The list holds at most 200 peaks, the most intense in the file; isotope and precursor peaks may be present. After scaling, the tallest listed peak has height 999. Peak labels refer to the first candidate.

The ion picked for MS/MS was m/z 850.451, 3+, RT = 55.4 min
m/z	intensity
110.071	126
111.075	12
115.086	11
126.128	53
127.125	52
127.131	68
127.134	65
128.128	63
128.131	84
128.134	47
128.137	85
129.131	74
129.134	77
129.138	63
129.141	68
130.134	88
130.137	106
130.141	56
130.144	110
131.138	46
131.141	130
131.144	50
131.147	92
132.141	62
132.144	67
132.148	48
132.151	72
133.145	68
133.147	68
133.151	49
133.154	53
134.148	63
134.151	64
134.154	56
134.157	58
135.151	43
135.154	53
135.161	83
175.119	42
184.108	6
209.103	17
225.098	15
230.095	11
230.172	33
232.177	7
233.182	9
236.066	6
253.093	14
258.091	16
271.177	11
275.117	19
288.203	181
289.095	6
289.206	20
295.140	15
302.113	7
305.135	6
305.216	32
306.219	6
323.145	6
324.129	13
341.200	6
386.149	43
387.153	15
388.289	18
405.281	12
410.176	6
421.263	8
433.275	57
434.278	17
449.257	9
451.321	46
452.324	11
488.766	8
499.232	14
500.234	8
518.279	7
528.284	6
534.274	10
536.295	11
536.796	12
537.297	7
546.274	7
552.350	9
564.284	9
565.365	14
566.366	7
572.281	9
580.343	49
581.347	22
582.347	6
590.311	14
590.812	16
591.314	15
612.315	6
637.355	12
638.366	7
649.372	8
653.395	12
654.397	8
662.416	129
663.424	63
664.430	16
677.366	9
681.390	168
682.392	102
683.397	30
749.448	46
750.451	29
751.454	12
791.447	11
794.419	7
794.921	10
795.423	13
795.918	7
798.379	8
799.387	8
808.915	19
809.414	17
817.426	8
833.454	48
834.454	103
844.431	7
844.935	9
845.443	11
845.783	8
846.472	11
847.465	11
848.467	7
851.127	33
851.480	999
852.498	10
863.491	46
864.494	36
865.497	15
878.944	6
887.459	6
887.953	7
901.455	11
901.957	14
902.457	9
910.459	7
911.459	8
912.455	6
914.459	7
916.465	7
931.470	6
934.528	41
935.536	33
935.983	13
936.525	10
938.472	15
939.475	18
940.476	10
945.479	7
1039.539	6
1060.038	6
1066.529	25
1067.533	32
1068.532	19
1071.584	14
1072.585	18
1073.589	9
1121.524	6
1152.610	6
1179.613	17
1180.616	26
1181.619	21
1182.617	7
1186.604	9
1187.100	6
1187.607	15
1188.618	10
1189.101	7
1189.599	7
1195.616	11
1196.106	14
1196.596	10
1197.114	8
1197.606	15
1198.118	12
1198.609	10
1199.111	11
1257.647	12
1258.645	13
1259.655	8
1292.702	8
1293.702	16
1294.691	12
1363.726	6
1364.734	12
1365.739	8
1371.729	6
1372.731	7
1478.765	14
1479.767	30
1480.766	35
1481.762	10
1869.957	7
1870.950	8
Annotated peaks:
110.071	imm H
111.075	imm H isotope
126.128	reporter
127.125	reporter
127.131	reporter
127.134	reporter
128.128	reporter
128.131	reporter
128.134	reporter
128.137	reporter
129.131	reporter
129.134	reporter
129.138	reporter
129.141	reporter
130.134	reporter
130.137	reporter
130.141	reporter
130.144	reporter
131.138	reporter
131.141	reporter
131.144	reporter
131.147	reporter
132.141	reporter
132.144	reporter
132.148	reporter
132.151	reporter
133.145	reporter
133.147	reporter
133.151	reporter
133.154	reporter
134.148	reporter
134.151	reporter
134.154	reporter
134.157	reporter
135.151	reporter
135.154	reporter
135.161	reporter
209.103	internal-HA
225.098	internal-DH-CO
230.095	internal-PC(cam)-CO
253.093	internal-DH
258.091	internal-PC(cam)
289.095	internal-C(cam)Q
305.216	intact tag
306.219	intact tag isotope
323.145	internal-HAN
324.129	internal-ADH
386.149	internal-PC(cam)Q
387.153	internal-PC(cam)Q isotope
405.281	a1
410.176	internal-HANS
433.275	b1
434.278	b1 isotope
451.321	y1
452.324	y1 isotope
499.232	internal-PC(cam)QL
500.234	internal-PC(cam)QL isotope
536.295	y7++
536.796	y7++ isotope
537.297	y7++ 2nd isotope
552.350	a2
565.365	y2
566.366	y2 isotope
580.343	b2
581.347	b2 isotope
582.347	b2 2nd isotope
612.315	internal-PC(cam)QLL
653.395	a3
654.397	a3 isotope
662.416	y3
663.424	y3 isotope
664.430	y3 2nd isotope
677.366	y10-NH3++
681.390	b3
682.392	b3 isotope
683.397	b3 2nd isotope
749.448	y4
750.451	y4 isotope
751.454	y4 2nd isotope
846.472	y5-NH3
863.491	y5
864.494	y5 isotope
865.497	y5 2nd isotope
934.528	y6
935.536	y6 isotope
938.472	b5
1066.529	b6
1067.533	b6 isotope
1068.532	b6 2nd isotope
1071.584	y7
1072.585	y7 isotope
1073.589	y7 2nd isotope
1179.613	b7
1186.604	y8
1257.647	y9
1258.645	y9 isotope
1259.655	y9 2nd isotope
1292.702	b8
1363.726	b9
1478.765	b10
First choice: (tmtpro)-QFTPC(cam)QLLADHANSPNK(tmtpro)
Reliability: 99%
Mods: a TMTpro tag on the N-terminus, carbamidomethylation on C5 and a TMTpro tag on K17
Backbone bonds with an ion: 15 of 16
Protein: Trifunctional enzyme subunit alpha, mitochondrial (HADHA, P40939)
Taxon: Homo sapiens
Neutral mass: 2548.331 Da
Residues whose order the peaks leave open: P4-C5

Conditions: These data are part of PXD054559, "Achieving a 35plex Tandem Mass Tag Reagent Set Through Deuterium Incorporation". The sample analysed here came from Homo sapiens. The sample: material: cells. Digest: trypsin. Fragmentation | HCD.